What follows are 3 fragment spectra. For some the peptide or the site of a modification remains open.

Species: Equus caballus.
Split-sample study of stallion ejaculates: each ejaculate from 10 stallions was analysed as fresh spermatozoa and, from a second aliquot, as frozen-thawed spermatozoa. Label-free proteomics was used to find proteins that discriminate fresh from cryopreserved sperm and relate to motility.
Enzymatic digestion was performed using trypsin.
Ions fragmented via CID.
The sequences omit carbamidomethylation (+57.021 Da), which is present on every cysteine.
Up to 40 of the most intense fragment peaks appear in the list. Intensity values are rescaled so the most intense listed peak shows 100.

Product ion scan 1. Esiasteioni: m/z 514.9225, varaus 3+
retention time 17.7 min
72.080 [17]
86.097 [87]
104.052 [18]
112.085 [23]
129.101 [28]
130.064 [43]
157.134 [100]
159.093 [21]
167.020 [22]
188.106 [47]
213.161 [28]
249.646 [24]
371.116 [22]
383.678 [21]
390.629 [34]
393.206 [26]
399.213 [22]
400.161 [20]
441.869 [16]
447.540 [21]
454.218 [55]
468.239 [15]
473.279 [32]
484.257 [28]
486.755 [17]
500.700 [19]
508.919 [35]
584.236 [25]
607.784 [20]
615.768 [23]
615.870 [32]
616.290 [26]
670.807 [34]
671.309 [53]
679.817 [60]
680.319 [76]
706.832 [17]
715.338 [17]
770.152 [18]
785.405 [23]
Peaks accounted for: a2 at 157.134; Imm-L/I at 86.097; y12++ isotope at 680.319; y12++ at 679.817; y12-NH3++ at 671.309; p-H2O+++ at 508.919; y12-H2O++ at 670.807; y7++ at 393.206; y4++ at 249.646; y7 at 785.405; y3 at 399.213; Imm-W at 159.093; Imm-M at 104.052; Imm-V at 72.080; y13-NH3++ at 706.832; y13++ at 715.338
Call: LAQSN(+0.98)GWGVMVSHR (0.30)
Measured neutral mass: 1541.746 Da

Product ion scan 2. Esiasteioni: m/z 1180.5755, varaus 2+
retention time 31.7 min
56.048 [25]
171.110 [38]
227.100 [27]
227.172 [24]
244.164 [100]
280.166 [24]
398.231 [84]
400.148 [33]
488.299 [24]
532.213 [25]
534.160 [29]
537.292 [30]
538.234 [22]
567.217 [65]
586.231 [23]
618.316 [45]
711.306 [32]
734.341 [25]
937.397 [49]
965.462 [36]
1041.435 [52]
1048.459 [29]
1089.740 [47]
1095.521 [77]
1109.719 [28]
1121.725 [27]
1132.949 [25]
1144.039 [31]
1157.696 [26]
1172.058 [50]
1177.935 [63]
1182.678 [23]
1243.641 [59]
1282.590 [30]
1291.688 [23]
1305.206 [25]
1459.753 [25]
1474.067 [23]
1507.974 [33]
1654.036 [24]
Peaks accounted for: -
Call: no peptide assigned
Measured neutral mass: 2359.136 Da

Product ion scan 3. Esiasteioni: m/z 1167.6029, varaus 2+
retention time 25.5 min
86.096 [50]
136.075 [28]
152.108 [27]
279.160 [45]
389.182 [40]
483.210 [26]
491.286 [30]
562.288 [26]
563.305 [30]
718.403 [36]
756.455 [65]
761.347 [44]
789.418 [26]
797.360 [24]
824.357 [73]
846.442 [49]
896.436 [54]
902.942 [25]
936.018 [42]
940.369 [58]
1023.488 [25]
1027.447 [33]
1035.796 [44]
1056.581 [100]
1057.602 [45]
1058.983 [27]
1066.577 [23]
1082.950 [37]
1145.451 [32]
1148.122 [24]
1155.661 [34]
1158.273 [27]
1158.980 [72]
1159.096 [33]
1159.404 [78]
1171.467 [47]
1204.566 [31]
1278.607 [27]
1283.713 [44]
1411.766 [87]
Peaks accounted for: y11 at 1056.581; y15 at 1411.766; b8 at 824.357; Imm-L/I at 86.096; y9 at 846.442; y13 at 1283.713; y12 at 1155.661; p-NH3++ at 1159.096; Imm-Y at 136.075; b13 at 1278.607; y8 at 789.418
Call: NFYGGN(+0.98)GIVGAQVPLGAGVALACK (0.75) or N(+0.98)FYGGNGIVGAQVPLGAGVALACK (0.10)
Measured neutral mass: 2333.191 Da